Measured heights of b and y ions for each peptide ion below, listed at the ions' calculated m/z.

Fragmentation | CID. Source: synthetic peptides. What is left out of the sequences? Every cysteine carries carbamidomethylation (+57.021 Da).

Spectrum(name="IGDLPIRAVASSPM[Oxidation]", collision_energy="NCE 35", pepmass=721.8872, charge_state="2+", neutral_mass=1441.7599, ms2=[
    (263.106,59,"y_2"),
    (286.140,7,"b_3"),
    (350.138,30,"y_3"),
    (399.224,6,"b_4"),
    (418.753,10,"b_8 2+"),
    (437.170,11,"y_4"),
    (474.253,2,"y_9 2+"),
    (496.277,2,"b_5"),
    (508.207,18,"y_5"),
    (522.779,4,"y_10 2+"),
    (547.322,1,"b_11 2+"),
    (579.321,6,"y_11 2+"),
    (590.838,21,"b_12 2+"),
    (607.276,8,"y_6"),
    (609.361,6,"b_6"),
    (636.834,2,"y_12 2+"),
    (639.364,6,"b_13 2+"),
    (665.345,10,"y_13 2+"),
    (678.313,6,"y_7"),
    (765.462,4,"b_7"),
    (834.414,7,"y_8"),
    (836.499,8,"b_8"),
    (935.567,57,"b_9"),
    (947.498,1,"y_9"),
    (1006.604,92,"b_10"),
    (1044.551,28,"y_10"),
    (1093.636,56,"b_11"),
    (1180.668,100,"b_12")
])

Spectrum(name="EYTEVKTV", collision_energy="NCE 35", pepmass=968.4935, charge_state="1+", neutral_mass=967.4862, ms2=[
    (293.113,2,"b_2"),
    (347.229,28,"y_3"),
    (394.161,6,"b_3"),
    (446.297,23,"y_4"),
    (523.203,24,"b_4"),
    (575.340,5,"y_5"),
    (622.272,71,"b_5"),
    (676.388,10,"y_6"),
    (750.367,19,"b_6"),
    (839.451,11,"y_7"),
    (851.415,100,"b_7")
])

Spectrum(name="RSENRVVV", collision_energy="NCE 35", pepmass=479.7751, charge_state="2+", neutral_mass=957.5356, ms2=[
    (217.155,9,"y_2"),
    (244.140,9,"b_2"),
    (322.167,70,"b_5 2+"),
    (371.701,30,"b_6 2+"),
    (373.183,61,"b_3"),
    (421.236,100,"b_7 2+"),
    (472.324,48,"y_4"),
    (487.226,13,"b_4"),
    (586.367,78,"y_5"),
    (715.410,4,"y_6"),
    (802.442,26,"y_7")
])

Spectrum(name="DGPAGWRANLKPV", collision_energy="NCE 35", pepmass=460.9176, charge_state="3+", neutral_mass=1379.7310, ms2=[
    (173.056,2,"b_2"),
    (215.139,5,"y_2"),
    (270.108,5,"b_3"),
    (341.146,9,"b_4"),
    (343.234,2,"y_3"),
    (370.677,3,"b_7 2+"),
    (398.167,9,"b_5"),
    (399.253,14,"y_7 2+"),
    (492.293,33,"y_8 2+"),
    (520.804,100,"y_9 2+"),
    (556.322,21,"y_10 2+"),
    (570.361,2,"y_5"),
    (584.246,2,"b_6"),
    (604.849,22,"y_11 2+"),
    (641.398,3,"y_6")
])

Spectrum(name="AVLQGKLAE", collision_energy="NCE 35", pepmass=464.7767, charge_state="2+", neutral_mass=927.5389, ms2=[
    (148.060,8,"y_1"),
    (171.113,13,"b_2"),
    (219.098,6,"y_2"),
    (284.197,12,"b_3"),
    (323.182,1,"y_6 2+"),
    (332.182,2,"y_3"),
    (379.724,100,"y_7 2+"),
    (391.250,5,"b_8 2+"),
    (412.255,10,"b_4"),
    (429.258,3,"y_8 2+"),
    (517.298,35,"y_5"),
    (597.372,3,"b_6"),
    (645.357,23,"y_6"),
    (710.456,9,"b_7"),
    (758.441,31,"y_7"),
    (781.493,24,"b_8")
])

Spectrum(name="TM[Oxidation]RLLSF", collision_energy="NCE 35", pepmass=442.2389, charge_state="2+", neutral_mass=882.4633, ms2=[
    (166.086,45,"y_1"),
    (249.090,5,"b_2"),
    (253.118,71,"y_2"),
    (316.183,4,"b_5 2+"),
    (359.699,30,"b_6 2+"),
    (366.202,6,"y_3"),
    (391.715,2,"y_6 2+"),
    (405.191,5,"b_3"),
    (479.286,2,"y_4"),
    (518.276,14,"b_4"),
    (631.360,100,"b_5"),
    (635.388,14,"y_5"),
    (718.392,43,"b_6"),
    (782.423,2,"y_6")
])